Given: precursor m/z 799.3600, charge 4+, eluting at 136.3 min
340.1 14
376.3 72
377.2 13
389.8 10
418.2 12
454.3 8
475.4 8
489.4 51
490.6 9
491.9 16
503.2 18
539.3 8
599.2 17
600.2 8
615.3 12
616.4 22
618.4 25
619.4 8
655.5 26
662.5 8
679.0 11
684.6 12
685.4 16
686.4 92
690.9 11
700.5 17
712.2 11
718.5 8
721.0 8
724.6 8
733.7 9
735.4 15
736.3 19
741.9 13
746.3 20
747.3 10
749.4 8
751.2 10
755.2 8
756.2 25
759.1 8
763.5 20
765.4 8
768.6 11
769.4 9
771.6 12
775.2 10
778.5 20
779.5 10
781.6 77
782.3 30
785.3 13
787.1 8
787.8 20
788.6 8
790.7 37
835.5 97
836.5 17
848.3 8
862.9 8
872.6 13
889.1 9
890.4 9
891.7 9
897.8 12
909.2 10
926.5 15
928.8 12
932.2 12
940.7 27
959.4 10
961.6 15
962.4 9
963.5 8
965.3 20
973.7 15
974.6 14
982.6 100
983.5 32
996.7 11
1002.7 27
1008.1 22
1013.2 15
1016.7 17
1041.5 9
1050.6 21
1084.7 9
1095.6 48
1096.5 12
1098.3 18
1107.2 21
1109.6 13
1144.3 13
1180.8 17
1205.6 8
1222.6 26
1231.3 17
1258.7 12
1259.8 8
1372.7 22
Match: (ac)-MEDSMDM(ox)DMSPLRPQNYLFGC(cam)ELK(tmt)
How sure: 50%
Could also be: (ac)-M(ox)EDSMDMDMSPLRPQNYLFGC(cam)ELK(tmt) (30%); (ac)-MEDSM(ox)DMDMSPLRPQNYLFGC(cam)ELK(tmt) (10%); (ac)-MEDSMDMDM(ox)SPLRPQNYLFGC(cam)ELK(tmt) (5%)
The doubt is over which residue is modified.
Organism: Homo sapiens; Neutral mass: 3193.411 Da
Assignments for the first candidate: y1 (376.3) | y2 (489.4) | y3 (618.4) | y4 (778.5) | y4++ (389.8) | y5 (835.5) | y6 (982.6) | y7 (1095.6) | y8 (1258.7) | y9 (1372.7) | y18++ (1222.6) | b9 (1144.3) | b10 (1231.3) | b17++ (1050.6) | b18++ (1107.2) | b19++ (1180.8) | b3 or y5++ (418.2) | b6 or y10++ (751.2) | y1 isotope (377.2) | y2 isotope (490.6) | y3 isotope (619.4) | y4 isotope (779.5) | y5 isotope (836.5) | y6 isotope (983.5) | y7 isotope (1096.5) | y8 isotope (1259.8)

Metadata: The sample is from Homo sapiens. The digest was prepared with trypsin. The instrument was Orbitrap Fusion Lumos, and the fragmentation method was CID. Low-resolution MS/MS; allow 0.5 m/z on fragment masses.